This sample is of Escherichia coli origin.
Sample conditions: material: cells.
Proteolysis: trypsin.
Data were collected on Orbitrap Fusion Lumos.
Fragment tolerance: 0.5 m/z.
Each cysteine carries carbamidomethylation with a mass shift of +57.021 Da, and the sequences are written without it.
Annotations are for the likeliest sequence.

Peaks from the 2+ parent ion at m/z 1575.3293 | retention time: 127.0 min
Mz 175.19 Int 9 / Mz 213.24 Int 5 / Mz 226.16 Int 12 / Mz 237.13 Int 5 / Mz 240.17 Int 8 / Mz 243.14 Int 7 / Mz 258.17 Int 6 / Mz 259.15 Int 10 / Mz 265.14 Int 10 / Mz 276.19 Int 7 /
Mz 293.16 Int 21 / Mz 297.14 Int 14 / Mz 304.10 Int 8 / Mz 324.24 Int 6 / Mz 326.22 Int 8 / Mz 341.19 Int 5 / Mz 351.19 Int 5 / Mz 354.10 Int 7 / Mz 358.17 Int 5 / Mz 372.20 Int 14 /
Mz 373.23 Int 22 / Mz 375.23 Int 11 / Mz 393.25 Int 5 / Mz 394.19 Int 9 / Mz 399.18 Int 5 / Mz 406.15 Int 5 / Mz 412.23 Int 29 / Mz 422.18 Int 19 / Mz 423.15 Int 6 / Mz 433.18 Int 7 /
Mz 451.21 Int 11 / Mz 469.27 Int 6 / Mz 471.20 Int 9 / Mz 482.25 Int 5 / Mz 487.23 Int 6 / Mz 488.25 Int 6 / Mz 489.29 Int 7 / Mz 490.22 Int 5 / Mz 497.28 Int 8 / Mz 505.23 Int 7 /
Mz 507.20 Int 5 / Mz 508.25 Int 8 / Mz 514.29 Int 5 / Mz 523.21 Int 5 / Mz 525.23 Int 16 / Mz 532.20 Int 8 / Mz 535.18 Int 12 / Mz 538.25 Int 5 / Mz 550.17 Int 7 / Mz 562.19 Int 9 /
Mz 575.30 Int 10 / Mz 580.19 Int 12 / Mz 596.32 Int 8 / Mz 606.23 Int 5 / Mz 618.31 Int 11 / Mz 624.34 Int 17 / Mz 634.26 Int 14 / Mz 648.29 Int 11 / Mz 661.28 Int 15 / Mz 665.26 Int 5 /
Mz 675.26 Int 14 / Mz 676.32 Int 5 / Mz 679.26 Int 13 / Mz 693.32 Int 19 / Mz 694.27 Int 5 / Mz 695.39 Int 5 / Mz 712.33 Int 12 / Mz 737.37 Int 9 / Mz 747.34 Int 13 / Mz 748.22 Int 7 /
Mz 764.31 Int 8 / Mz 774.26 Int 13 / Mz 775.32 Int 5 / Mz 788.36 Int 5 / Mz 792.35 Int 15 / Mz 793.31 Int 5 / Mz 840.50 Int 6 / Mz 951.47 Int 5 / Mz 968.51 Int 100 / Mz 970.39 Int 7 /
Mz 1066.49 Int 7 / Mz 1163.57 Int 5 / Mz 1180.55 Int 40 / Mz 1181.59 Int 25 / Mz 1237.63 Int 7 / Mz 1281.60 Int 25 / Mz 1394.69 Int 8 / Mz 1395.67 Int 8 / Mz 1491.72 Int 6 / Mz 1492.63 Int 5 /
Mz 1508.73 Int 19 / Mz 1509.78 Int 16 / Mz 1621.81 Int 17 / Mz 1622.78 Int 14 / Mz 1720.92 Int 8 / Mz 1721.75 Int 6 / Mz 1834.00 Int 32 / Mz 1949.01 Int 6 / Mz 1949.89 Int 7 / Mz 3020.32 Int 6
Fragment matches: 175.19 y1 +R; 373.23 y3 +VV; 488.25 y4 +D; 575.30 y5 +S; 712.33 y6 +H; 840.50 y7 +Q; 968.51 y8 +K; 1180.55 y10 +PD; 1281.60 y11 +T; 1394.69 y12 +L; 1508.73 y13 +N; 1621.81 y14 +I; 1720.92 y15 +V; 1834.00 y16 +L; 1949.01 y17 +D; 258.17 b3 +VGT; 550.17 b5 +YE; 679.26 b6 +E; 792.35 b7 +L; 471.20 y4-NH3; 695.39 y6-NH3; 951.47 y8-NH3; 1066.49 y9-NH3; 1163.57 y10-NH3; 1491.72 y13-NH3; 240.17 b3-H2O; 532.20 b5-H2O; 661.28 b6-H2O; 774.26 b7-H2O; 393.25 a4; 764.31 a7; 793.31 b7 13C; 1181.59 y10 13C; 1395.67 y12 13C; 1492.63 y13-NH3 13C; 1509.78 y13 13C; 1622.78 y14 13C; 1721.75 y15 13C; 1949.89 y17 13C
Peptide candidates:
1) VGTYEELIPQADLVINLTPDKQHSDVVR (very high, 99%)
Modified residues: none
Chemical formula: C139H225N37O46
Explained intensity: 50%
Bonds covered: 19 of 27
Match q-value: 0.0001
Source protein: Ketol-acid reductoisomerase (NADP(+)) (ilvC, P05793)
Neutral mass: 3148.644 Da
Order not fixed by the main ion series: V1-T3, Y4-E5, I8-A11, P19-D20